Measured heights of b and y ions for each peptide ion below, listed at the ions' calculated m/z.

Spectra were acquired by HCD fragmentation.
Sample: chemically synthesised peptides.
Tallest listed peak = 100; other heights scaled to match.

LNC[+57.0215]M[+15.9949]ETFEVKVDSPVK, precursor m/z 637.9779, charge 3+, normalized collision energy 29
1. {147.113, 32} y1
2. {228.134, 43} b2
3. {246.181, 4} y2
4. {343.234, 16} y3
5. {386.732, 12} y7^2+
6. {388.165, 11} b3
7. {430.266, 49} y4
8. {436.266, 17} y8^2+
9. {500.787, 8} y9^2+
10. {545.293, 18} y5
11. {574.322, 15} y10^2+
12. {624.845, 29} y11^2+
13. {644.361, 47} y6
14. {664.243, 1} b5
15. {689.367, 43} y12^2+
16. {741.834, 2} b12^2+
17. {762.884, 37} y13^2+
18. {765.291, 3} b6
19. {772.456, 31} y7
20. {842.900, 100} y14^2+
21. {871.525, 18} y8
22. {883.410, 5} b15^2+
23. {899.921, 47} y15^2+
24. {912.359, 2} b7
25. {1000.567, 14} y9
26. {1041.402, 4} b8
27. {1140.470, 3} b9
28. {1147.636, 14} y10
29. {1248.683, 12} y11
30. {1377.726, 10} y12

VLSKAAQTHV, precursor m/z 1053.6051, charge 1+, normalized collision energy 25
1. {555.289, 37} y5
2. {570.361, 13} b6
3. {626.326, 45} y6
4. {698.420, 47} b7
5. {799.467, 75} b8
6. {841.453, 23} y8
7. {936.526, 100} b9
8. {954.537, 41} y9

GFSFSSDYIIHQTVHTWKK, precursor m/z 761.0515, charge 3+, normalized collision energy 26
1. {147.113, 10} y1
2. {205.097, 17} b2
3. {292.129, 15} b3
4. {461.287, 6} y3
5. {562.335, 6} y4
6. {777.433, 10} y12^2+
7. {834.946, 9} y13^2+
8. {860.410, 4} b15^2+
9. {878.462, 40} y14^2+
10. {899.510, 5} y7
11. {921.979, 93} y15^2+
12. {995.513, 39} y16^2+
13. {1039.029, 100} y17^2+
14. {1164.627, 8} y9
15. {1277.711, 5} y10

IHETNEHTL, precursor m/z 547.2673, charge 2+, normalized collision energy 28
1. {251.150, 62} b2
2. {380.193, 27} b3
3. {431.196, 26} b7^2+
4. {481.720, 50} b8^2+
5. {490.725, 100} y8^2+
6. {843.384, 70} y7